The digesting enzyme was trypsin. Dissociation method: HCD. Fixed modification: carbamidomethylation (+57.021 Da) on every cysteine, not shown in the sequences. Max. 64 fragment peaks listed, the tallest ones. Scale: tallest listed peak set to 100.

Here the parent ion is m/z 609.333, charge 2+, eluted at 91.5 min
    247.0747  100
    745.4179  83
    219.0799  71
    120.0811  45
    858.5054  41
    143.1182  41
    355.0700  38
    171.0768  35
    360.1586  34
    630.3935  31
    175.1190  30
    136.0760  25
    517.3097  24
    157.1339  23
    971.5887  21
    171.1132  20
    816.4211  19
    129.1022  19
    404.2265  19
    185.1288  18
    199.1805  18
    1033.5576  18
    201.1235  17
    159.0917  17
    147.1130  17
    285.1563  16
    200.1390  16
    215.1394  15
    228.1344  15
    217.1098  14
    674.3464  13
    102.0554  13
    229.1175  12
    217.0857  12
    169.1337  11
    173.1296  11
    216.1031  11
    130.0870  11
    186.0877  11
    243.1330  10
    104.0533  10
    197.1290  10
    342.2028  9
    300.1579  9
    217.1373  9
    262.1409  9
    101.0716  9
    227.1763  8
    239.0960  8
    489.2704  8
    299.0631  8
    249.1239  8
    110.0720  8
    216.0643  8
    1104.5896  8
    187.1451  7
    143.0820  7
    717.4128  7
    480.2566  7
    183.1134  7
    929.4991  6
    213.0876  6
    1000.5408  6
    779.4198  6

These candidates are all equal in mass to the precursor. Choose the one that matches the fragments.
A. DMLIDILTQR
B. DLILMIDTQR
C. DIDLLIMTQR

Candidate A: DMLIDILTQR.

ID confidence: confident
Annotated peaks: b2+ at 247.0747, y6+ at 745.4179, a2+ at 219.0799, y7+ at 858.5054, b3+ at 360.1586, y5+ at 630.3935, y1+ at 175.1190, y4+ at 517.3097, y8+ at 971.5887, y3+ at 404.2265, imm. M at 104.0533, int(LID) at 342.2028, imm. Q at 101.0716